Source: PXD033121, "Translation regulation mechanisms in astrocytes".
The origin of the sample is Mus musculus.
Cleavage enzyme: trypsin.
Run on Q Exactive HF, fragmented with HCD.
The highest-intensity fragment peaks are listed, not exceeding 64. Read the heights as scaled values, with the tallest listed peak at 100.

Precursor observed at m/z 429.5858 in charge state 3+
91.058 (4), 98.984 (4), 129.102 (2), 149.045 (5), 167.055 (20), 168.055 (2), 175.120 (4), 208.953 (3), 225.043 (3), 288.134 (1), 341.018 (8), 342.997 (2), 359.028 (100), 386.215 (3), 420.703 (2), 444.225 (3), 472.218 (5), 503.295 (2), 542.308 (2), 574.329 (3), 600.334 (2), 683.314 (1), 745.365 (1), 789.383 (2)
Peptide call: KDITAALAAERK
Chance of being right: 0.90
Other candidates: none found
Modified residues: none | Molecular formula: C55H99N17O18 | Theoretical neutral mass: 1285.7354 Da | Cleavages seen: 3 of 11 | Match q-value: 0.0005 | Source protein: Dynamin-1 (Dnm1, P39053) | Position in protein: 246-257 | Organism: Mus musculus | Order not shown by the fragments: K1-A6, A9-K12
Explained peaks: y5 at 574.329, y1-H2O at 129.102, y4 at 503.295, b6 at 600.334